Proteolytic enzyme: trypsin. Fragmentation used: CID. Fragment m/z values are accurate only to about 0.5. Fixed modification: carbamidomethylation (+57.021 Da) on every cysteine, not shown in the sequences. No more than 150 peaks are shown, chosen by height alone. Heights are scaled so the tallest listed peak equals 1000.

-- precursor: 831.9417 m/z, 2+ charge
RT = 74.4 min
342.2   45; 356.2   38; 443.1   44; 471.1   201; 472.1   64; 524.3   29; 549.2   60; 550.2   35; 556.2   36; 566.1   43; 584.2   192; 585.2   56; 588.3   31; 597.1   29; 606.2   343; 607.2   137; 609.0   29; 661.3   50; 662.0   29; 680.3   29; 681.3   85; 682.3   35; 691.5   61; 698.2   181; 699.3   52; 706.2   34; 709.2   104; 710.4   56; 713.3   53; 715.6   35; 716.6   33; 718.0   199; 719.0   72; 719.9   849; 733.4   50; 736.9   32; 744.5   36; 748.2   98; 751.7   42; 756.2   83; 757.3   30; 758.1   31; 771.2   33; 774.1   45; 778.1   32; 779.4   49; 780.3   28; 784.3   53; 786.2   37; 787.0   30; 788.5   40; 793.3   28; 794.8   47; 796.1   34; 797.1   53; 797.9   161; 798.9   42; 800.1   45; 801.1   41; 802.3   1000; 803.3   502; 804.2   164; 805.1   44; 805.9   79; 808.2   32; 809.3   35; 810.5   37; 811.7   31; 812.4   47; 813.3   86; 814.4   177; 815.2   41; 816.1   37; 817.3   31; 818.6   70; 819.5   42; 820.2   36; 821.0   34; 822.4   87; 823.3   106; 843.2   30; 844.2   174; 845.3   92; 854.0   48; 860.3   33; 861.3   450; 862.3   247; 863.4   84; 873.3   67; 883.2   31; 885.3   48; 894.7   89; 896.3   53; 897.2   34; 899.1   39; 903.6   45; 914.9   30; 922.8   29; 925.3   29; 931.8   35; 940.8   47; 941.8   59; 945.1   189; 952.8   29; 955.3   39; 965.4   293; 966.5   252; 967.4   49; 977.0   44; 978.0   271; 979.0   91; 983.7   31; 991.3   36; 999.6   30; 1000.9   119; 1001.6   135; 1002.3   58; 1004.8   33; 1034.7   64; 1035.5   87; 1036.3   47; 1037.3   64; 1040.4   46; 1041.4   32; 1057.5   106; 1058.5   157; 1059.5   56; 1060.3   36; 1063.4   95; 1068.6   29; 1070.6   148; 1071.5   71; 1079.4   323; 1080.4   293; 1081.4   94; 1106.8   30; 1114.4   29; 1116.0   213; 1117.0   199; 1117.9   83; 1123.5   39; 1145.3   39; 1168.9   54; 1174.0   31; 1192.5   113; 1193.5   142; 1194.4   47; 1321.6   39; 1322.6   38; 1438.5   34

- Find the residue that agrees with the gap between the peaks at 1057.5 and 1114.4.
  Measured gap 56.9 versus residue mass 57.0: a match to glycine (G).

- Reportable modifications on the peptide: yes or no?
  None to report.

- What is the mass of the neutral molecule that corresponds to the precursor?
  1661.869 Da, where the mass equals 2 times (m/z − 1.00728).

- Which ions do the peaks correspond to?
  * 549.2 = y5
* 606.2 = y6 +G
* 802.3 = y8 +PV
* 965.4 = y9 +Y
* 1079.4 = y10 +N
* 1192.5 = y11 +I
* 1321.6 = y12 +E
* 718.0 = y13^2 +L
* 342.2 = b3 +DIL
* 471.1 = b4 +E
* 584.2 = b5 +I
* 698.2 = b6 +N
* 861.3 = b7 +Y
* 1057.5 = b9 +PV
* 1114.4 = b10 +G
* 784.3 = y8-H2O
* 566.1 = b5-H2O
* 680.3 = b6-H2O
* 681.3 = b6-NH3
* 844.2 = b7-NH3
* 1040.4 = b9-NH3
* 1193.5 = b11-H2O
* 443.1 = a4
* 556.2 = a5
* 472.1 = b4 M+1
* 585.2 = b5 M+1
* 607.2 = y6 M+1
* 682.3 = b6-NH3 M+1
* 699.3 = b6 M+1
* 803.3 = y8 M+1
* 845.3 = b7-NH3 M+1
* 862.3 = b7 M+1
* 1041.4 = b9-NH3 M+1
* 1322.6 = y12 M+1

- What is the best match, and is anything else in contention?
  DILEINYPVGPFGTK 0.99